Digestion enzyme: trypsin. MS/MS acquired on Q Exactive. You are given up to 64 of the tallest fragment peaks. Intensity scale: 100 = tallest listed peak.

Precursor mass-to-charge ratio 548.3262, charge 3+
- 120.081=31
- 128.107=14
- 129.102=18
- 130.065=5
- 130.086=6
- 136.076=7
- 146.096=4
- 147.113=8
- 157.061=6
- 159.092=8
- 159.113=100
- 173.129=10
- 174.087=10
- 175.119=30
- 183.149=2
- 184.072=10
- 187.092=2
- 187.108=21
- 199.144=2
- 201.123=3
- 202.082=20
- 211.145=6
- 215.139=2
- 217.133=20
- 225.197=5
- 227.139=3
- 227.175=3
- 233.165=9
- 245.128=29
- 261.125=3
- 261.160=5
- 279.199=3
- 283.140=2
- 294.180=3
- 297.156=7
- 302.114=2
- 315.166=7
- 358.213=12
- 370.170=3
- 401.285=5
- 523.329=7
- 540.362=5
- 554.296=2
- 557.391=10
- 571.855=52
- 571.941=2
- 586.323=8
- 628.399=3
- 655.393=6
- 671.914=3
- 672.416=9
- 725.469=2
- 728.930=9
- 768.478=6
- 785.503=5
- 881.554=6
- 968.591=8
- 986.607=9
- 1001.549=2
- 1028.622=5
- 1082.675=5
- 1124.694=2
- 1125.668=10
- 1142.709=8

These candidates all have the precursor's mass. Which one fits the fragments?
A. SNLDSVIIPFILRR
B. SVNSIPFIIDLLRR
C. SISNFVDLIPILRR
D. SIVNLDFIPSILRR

Option B. How many b and y ions match? 5 for A, 12 for B, 4 for C and 4 for D.

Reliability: 0.99
Peak annotations:
120.081  imm F
159.113  a2
173.129  internal-SI-CO
174.087  internal-NS-CO
175.119  y1
183.149  internal-IP-CO
184.072  internal-NS-H2O
187.108  b2
201.123  internal-SI
202.082  internal-NS
211.145  internal-IP
217.133  internal-PF-CO
227.175  internal-II
233.165  internal-FI-CO
245.128  internal-PF
261.160  internal-FI
279.199  y4++
283.140  b3-H2O
297.156  internal-NSI-H2O
315.166  internal-NSI
358.213  internal-IPF
370.170  b4-H2O
523.329  y8++
540.362  y4-NH3
557.391  y4
571.855  y9++
586.323  internal-PFIID
628.399  y10++
655.393  y5-NH3
671.914  y11++
672.416  y5
728.930  y12++
768.478  y6-NH3
785.503  y6
881.554  y7-NH3
1028.622  y8-NH3
1124.694  y9-H2O
1125.668  y9-NH3
1142.709  y9